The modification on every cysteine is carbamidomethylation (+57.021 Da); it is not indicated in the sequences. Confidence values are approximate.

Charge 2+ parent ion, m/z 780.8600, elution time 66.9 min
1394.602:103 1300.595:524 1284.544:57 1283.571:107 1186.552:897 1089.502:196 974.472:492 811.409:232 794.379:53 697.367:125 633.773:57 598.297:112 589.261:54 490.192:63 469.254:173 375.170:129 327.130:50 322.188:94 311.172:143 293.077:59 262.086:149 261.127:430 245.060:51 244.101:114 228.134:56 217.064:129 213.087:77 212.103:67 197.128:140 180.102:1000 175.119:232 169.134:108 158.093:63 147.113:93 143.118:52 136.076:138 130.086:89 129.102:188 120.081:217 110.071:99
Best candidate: IM[+15.9949]NPDYNVEFFR (99%)
Elemental formula: C71H101N17O21S
Calculated mass: 1559.7079 Da
Error: -1.5 ppm
Share of listed intensity explained: 69%
Species: Homo sapiens
Observed mass: 1559.705 Da
Fragment annotation:
120.081,F immonium
136.076,Y immonium
158.093,y1-NH3
175.119,y1
197.128,b2-CH4SO
212.103,internal NP
213.087,internal PD
261.127,b2
262.086,internal M[+15.9949]N
311.172,b3-CH4SO
322.188,y2
327.130,internal NPD
375.170,b3
469.254,y3
490.192,internal NPDY
589.261,internal PDYNV
598.297,y4
697.367,y5
794.379,y6-NH3
811.409,y6
974.472,y7
1089.502,y8
1186.552,y9
1283.571,y10-NH3
1300.595,y10

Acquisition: The biological material was derived from Homo sapiens. Sample details: clinical group: histologically normal; time: adult; material: B cells; extract: SDS-PAGE gel protein fractionation; method: gel fractionation, LTQ Orbitrap Elite; fraction: 09. The fragments were produced by HCD.